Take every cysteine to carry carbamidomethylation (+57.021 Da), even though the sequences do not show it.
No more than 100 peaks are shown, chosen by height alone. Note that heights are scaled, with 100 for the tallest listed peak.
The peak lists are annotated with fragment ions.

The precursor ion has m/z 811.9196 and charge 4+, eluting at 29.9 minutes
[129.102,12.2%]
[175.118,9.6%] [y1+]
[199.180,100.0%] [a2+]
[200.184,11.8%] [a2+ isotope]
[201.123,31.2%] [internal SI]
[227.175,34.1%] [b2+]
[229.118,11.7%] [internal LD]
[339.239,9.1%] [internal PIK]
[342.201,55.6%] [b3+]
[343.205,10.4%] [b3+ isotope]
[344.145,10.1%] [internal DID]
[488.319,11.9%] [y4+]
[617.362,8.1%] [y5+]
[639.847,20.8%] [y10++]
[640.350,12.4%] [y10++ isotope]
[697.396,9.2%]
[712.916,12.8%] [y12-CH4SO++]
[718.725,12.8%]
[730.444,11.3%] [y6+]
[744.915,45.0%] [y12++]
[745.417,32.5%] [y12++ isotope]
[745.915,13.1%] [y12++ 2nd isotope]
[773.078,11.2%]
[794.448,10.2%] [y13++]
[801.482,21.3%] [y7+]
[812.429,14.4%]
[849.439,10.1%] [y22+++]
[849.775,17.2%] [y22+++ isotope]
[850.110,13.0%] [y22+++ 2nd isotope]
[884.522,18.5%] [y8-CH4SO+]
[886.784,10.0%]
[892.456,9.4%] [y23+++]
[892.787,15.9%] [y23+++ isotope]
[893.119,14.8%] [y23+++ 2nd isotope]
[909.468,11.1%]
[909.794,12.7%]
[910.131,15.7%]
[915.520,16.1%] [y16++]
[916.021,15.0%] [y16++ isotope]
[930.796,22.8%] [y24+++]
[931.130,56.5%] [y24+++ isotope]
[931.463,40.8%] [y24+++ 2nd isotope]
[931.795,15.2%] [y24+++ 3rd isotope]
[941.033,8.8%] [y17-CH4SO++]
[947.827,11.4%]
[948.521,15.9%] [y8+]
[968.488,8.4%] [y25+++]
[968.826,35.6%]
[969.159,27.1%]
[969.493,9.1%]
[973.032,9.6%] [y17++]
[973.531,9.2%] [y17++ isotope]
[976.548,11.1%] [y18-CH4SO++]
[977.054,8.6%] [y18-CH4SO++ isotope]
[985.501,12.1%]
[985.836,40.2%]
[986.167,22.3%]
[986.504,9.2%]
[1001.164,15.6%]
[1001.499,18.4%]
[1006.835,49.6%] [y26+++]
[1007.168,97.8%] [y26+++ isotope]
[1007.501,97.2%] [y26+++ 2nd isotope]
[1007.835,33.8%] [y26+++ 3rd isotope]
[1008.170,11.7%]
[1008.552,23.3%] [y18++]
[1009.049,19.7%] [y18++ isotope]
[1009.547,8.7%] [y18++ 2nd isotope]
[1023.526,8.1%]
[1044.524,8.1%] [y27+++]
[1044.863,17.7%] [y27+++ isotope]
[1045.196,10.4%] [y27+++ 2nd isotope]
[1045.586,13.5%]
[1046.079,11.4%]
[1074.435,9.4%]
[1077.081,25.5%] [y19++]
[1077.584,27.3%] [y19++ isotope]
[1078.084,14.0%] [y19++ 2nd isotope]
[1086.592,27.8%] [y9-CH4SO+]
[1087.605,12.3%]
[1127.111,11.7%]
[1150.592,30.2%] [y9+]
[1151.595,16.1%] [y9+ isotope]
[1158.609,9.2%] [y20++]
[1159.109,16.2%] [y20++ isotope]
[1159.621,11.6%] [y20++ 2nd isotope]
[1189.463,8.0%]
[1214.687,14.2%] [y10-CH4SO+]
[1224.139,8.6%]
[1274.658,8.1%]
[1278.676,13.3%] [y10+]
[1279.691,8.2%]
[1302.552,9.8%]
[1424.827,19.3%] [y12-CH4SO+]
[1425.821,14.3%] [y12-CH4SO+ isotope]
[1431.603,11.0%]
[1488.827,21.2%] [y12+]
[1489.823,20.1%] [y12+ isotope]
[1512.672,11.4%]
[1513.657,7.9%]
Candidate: LLDIDETEYHADGGKVPIKW(ox)M(ox)ALESILR, 0.90
Chemical formula: C145H230N36O46S
Precursor mass error: +0.2 ppm
Source protein: Receptor tyrosine-protein kinase erbB-2 (ERBB2, P04626)
Protein positions: 869-896
Order taken from the database: T7-E8, G13-K15, P17-I18, S25-L27

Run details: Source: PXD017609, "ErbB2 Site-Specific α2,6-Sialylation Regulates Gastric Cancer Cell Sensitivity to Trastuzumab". Organism of origin: Homo sapiens. Conditions of this sample: material: ErbB2 immunoprecipitate, gel band. Cleavage enzyme: trypsin. Measured on Orbitrap Fusion (HCD).